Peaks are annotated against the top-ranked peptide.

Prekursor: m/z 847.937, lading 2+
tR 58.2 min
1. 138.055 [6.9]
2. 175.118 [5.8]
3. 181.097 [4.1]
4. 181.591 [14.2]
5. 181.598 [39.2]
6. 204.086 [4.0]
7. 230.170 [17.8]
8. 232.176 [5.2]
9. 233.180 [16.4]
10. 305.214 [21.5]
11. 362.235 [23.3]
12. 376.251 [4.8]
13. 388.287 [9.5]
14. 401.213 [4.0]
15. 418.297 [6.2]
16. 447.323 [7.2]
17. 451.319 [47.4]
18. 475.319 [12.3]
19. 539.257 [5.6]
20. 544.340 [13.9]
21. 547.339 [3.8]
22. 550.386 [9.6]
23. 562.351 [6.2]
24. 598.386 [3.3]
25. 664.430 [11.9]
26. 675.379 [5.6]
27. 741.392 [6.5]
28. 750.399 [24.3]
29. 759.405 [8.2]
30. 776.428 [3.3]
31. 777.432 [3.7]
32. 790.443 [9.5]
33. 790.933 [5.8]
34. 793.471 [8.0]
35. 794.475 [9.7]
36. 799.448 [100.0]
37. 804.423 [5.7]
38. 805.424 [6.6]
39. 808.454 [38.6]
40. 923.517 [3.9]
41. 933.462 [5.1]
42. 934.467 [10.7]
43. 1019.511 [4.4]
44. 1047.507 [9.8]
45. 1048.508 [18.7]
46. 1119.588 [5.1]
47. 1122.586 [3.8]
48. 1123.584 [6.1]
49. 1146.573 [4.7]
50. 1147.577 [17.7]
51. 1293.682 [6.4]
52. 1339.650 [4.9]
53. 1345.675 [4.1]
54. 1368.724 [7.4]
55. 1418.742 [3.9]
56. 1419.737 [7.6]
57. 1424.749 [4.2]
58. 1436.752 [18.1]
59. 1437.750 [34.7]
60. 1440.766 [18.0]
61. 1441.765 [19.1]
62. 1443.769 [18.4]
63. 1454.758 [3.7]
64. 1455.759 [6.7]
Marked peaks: 451.32 is y1 +K(+304.21) | 550.39 is y2 +V | 664.43 is y3 +N | 793.47 is y4 +E | 362.24 is b1 +(+304.21)-G | 475.32 is b2 +I | 544.34 is b3-H3PO4 | 675.38 is b4-H3PO4 | 804.42 is b5-H3PO4 | 933.46 is b6-H3PO4 | 1047.51 is b7-H3PO4 | 1146.57 is b8-H3PO4 | 447.32 is a2 | 305.21 is whole tag
Peptide call: (+304.21)-GIS(+79.97)MEENVK(+304.21), probability 99%
Modifications: a TMTpro tag on the N-terminus, phosphorylation on S3 and a TMTpro tag on K9
Bond coverage: 6 of 8
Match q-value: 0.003
Observed mass: 1693.859 Da
Order not shown by the fragments: S3-E5

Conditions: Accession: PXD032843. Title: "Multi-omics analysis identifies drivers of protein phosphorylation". Organism: Mus musculus. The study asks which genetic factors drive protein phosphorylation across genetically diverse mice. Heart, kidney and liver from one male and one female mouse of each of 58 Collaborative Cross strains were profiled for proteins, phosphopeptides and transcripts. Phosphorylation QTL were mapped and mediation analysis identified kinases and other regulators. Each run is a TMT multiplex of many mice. Conditions of this sample: strain: Collaborative Cross strains (mixed in multiplex); material: heart; treatment: fasted 6 hours; extract: Fe-NTA phosphopeptide enrichment; multiplexed samples: male and female mice of 58 Collaborative Cross strains plus pooled reference. The protease used was trypsin. The data were collected using HCD fragmentation.